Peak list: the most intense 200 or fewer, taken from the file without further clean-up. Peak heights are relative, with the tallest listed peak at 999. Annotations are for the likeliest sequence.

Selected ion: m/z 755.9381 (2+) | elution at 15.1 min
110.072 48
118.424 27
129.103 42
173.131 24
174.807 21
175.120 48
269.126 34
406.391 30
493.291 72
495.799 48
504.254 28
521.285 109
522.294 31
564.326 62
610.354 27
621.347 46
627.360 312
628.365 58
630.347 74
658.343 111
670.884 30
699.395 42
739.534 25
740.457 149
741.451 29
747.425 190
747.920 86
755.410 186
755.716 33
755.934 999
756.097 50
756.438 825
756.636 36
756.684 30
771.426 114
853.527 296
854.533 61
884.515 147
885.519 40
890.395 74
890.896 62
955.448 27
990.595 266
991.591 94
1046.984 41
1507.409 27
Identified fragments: [(110.07, "H immonium"), (175.12, "y1"), (493.29, "a5"), (495.80, "y9++"), (504.25, "b5-NH3"), (521.29, "b5"), (564.33, "y10++"), (621.35, "y11++"), (627.36, "y6"), (628.37, "y6 isotope"), (630.35, "a6"), (658.34, "b6"), (670.88, "y12++"), (699.40, "y13++"), (747.43, "p-NH3++"), (747.92, "p-NH3++ isotope"), (755.93, "p++"), (756.44, "p++ isotope"), (771.43, "b7"), (853.53, "y8"), (854.53, "y8 isotope"), (884.52, "b8"), (885.52, "b8 isotope"), (990.60, "y9"), (991.59, "y9 isotope")]
Sequences that fit:
  LGVNHHLIPVNAAR	0.99
Mods: none; Intensity explained: 81%; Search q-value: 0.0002; Protein match: Catalase (C3Y92_04790, A0A4P6HIF8); Measured neutral mass: 1509.862 Da

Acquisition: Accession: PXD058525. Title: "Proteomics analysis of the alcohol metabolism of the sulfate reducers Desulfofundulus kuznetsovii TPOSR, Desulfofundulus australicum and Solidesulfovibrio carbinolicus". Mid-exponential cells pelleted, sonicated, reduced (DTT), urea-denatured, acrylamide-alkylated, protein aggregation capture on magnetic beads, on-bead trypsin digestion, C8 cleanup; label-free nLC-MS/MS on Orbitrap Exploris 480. The sample: material: cells; genotype: wild type; treatment: electron donor: ethanol; dose: 20 mM; medium: sulfate basal medium with cobalt and vitamin B12; time: mid-exponential phase. Digestion: trypsin. Acquisition details: instrument Orbitrap Exploris 480, fragmentation HCD.